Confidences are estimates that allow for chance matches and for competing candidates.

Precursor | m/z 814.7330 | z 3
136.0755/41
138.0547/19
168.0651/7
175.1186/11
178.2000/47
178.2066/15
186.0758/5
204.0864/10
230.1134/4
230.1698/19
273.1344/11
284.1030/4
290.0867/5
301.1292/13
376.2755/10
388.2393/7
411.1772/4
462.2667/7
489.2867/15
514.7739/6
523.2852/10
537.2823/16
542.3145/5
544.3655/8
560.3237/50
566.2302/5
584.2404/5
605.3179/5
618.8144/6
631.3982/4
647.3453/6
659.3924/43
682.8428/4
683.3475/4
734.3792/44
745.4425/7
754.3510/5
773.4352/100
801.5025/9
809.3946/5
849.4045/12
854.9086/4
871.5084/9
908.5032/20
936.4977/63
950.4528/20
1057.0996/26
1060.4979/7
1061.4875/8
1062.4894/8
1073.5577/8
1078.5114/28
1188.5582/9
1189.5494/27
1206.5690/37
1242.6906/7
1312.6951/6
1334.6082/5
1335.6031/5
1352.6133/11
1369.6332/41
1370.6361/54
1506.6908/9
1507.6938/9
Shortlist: {"[TMT6plex]-SATAVNYHYQQTDSGQSSIR": 0.99}
Molecular formula: C100[13C]4H161N30[15N]O37 | Calculated mass: 2441.1774 Da | Share of listed intensity explained: 77% | Cleavages seen: 15 of 19 | Measured neutral mass: 2441.177 Da | Residues the ladder does not order: S1-A2, G15-Q16, S17-I19
Assigned peaks: 175.1186 y1, 462.2667 y4, 647.3453 y6, 734.3792 y7, 849.4045 y8, 950.4528 y9, 1078.5114 y10, 1206.5690 y11, 1369.6332 y12, 1506.6908 y13, 388.2393 b2, 489.2867 b3, 560.3237 b4, 659.3924 b5, 773.4352 b6, 936.4977 b7, 1073.5577 b8, 537.2823 b8^2+, 618.8144 b9^2+, 682.8428 b10^2+, 854.9086 b13^2+, 1060.4979 y10-H2O, 1061.4875 y10-NH3, 1188.5582 y11-H2O, 1189.5494 y11-NH3, 1352.6133 y12-NH3, 542.3145 b4-H2O, 631.3982 a5, 745.4425 a6, 908.5032 a7, 230.1134 QT internal, 273.1344 YH-CO internal, 301.1292 YH internal, 136.0755 immonium Y, 230.1698 tag ion, 683.3475 b10^2+ isotope, 1062.4894 y10-NH3 isotope, 1370.6361 y12 isotope, 1507.6938 y13 isotope

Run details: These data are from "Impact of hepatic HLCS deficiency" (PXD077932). The specimen is from Mus musculus. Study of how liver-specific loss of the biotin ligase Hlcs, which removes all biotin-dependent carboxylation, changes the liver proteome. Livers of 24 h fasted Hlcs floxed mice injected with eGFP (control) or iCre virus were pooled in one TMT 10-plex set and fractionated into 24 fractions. Sample details: run type: fraction series; material: liver; genotype: Hlcs floxed; time: 24 h fasted; tmt mix: eGFP-injected control and iCre-injected Hlcs liver knockout; fraction: 20. Proteins were cut into peptides with trypsin. Data were collected with HCD fragmentation on Orbitrap Fusion Lumos.